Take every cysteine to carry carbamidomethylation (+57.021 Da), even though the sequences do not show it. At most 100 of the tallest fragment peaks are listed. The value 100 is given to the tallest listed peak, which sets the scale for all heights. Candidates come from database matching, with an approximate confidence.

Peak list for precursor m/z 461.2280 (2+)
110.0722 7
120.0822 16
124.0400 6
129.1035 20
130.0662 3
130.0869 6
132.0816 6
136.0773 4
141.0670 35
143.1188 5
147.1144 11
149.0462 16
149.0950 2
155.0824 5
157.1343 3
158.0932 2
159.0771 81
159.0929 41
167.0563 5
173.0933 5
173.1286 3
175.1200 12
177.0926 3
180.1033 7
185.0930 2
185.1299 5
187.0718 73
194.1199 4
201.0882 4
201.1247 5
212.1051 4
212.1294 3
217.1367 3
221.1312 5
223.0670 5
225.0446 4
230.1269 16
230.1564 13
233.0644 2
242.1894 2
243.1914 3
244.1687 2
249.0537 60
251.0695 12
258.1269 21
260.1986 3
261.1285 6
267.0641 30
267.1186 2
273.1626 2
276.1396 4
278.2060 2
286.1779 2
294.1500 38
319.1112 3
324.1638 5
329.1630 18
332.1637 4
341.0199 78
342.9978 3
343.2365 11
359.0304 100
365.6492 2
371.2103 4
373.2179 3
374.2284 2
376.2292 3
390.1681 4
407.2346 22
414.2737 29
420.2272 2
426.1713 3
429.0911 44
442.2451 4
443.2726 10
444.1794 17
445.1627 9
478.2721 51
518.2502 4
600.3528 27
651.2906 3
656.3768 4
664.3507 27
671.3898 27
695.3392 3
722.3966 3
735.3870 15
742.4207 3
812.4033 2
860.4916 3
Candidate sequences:
1. GEAWALM(ox)K	confident, 99%
Mods: oxidation on M7; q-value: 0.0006; Source protein: Spondin-2 (SPON2, Q9BUD6); Species: Homo sapiens
Fragment matches: 129.1035 is y1-H2O, 130.0869 is y1-NH3, 147.1144 is y1, 159.0771 is a2, 159.0929 is imm W, 187.0718 is b2, 276.1396 is y2-H2O, 294.1500 is y2, 324.1638 is y5-NH3²⁺, 329.1630 is int(AWA), 332.1637 is int(ALM(ox)), 343.2365 is y3-CH4SO, 371.2103 is int(WAL), 407.2346 is y3, 414.2737 is y4-CH4SO, 442.2451 is int(AWAL), 478.2721 is y4, 600.3528 is y5-CH4SO, 664.3507 is y5, 671.3898 is y6-CH4SO, 735.3870 is y6

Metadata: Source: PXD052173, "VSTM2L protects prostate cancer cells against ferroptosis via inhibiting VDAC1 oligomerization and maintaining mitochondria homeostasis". Species sampled: Homo sapiens. Conditions of this sample: strain: LNCaP; material: cells; health: prostate cancer; genotype: overexpression of 3xFlag-VSTM2L; treatment: anti-Flag pull-down of VSTM2L; extract: anti-Flag immunoprecipitate, gel bands. Proteins were subjected to digestion with trypsin. Instrument used: Q Exactive HF. Fragmentation used: HCD.